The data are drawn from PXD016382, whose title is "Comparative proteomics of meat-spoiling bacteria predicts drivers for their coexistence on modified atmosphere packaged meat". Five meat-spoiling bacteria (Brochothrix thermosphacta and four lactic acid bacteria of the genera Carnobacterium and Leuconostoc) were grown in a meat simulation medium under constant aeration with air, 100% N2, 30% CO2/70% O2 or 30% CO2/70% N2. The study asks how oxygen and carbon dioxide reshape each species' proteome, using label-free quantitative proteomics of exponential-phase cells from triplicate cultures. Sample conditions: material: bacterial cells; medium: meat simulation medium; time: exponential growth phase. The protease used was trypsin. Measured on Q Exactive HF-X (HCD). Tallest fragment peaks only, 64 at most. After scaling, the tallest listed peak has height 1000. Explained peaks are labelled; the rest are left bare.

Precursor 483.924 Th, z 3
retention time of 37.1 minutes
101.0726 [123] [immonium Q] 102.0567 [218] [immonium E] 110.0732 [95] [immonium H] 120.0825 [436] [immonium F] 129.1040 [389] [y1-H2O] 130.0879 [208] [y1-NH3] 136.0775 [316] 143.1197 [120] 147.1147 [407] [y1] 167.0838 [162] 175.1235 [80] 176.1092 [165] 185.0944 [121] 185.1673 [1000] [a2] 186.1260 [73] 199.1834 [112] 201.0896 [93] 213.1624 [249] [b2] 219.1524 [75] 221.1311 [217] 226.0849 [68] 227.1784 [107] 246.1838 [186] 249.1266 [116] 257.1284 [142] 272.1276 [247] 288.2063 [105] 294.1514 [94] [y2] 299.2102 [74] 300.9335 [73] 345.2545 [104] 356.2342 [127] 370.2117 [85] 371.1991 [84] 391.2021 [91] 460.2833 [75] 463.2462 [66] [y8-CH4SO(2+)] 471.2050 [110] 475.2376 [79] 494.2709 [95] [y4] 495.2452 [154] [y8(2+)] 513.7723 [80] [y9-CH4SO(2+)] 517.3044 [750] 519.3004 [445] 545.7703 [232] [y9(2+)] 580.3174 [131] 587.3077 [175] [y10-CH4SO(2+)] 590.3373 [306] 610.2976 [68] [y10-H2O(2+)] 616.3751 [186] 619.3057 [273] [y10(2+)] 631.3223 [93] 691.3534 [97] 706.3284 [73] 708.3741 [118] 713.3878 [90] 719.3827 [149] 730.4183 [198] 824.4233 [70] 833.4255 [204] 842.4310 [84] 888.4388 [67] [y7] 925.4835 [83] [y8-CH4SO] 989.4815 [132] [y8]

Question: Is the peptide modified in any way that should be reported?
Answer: Yes. Mods: oxidation on M11.

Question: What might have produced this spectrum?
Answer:
  LVFTTEQHSIM[Oxidation]K - 99%

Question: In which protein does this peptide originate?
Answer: MFS transporter (KIJ07_04690, A0ABS7V2V4, Leuconostoc gelidum), residues 47 to 58.